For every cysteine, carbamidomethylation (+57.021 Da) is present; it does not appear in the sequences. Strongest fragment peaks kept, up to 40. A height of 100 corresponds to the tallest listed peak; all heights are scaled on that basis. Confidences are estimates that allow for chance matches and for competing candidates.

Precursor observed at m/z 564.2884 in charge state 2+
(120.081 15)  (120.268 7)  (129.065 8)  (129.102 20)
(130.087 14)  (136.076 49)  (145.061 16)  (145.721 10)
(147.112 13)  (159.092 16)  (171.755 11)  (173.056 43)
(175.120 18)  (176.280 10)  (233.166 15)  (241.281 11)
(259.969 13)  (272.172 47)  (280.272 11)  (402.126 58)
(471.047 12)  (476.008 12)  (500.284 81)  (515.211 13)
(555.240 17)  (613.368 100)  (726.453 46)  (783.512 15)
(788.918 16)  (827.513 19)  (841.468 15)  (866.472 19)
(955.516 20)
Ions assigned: y1 175.120; y2 272.172; y4 500.284; y5 613.368; y6 726.453; y8 955.516; b1 173.056; b3 402.126; b4 515.211; a1 145.061
Matches:
  (+43.01)-ENDLIEVPR	0.90
Calculated mass: 1126.5619 Da
Mass error: +0.3 ppm
Explained intensity: 56%
Cleavages seen: 6 of 8
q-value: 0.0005
Neutral mass: 1126.562 Da
Stretches of unproven order: N2-D3, E6-V7

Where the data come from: The study covers Spodoptera frugiperda and Trichoplusia ni. Sample details: strain: High Five; material: cells; extract: tryptic peptides, high pH reversed-phase prefractionated; method: MaxQuant Andromeda peak list, HCD FTMS. Proteins were digested with trypsin. Charge deconvolution was applied to those fragments whose charge was readable.